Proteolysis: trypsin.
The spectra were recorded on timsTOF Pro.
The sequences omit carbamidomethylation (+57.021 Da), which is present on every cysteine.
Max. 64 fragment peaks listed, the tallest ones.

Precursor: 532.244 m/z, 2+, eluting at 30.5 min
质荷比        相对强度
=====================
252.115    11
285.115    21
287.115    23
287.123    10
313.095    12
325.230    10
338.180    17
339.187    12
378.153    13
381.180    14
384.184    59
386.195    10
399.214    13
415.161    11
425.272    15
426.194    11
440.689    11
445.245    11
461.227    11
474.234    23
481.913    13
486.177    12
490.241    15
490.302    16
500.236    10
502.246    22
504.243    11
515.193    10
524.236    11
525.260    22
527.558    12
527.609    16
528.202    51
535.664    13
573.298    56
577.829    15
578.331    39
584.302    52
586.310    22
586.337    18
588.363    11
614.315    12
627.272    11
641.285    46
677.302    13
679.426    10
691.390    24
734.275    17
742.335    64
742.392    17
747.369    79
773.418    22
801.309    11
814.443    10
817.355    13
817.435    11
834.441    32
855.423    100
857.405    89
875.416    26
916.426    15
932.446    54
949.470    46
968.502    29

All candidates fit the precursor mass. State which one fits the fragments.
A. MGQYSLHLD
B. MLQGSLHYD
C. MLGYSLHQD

Answer: A
Looking at matched b and y ions, we get 6 for A, 1 for B and 1 for C.

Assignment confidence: secure, 99%
Peak annotations:
338.180 → SLH internal
384.184 → y(3)
584.302 → y(5)
747.369 → y(6)
817.355 → b(7)
857.405 → y(7)-H2O
875.416 → y(7)
932.446 → y(8)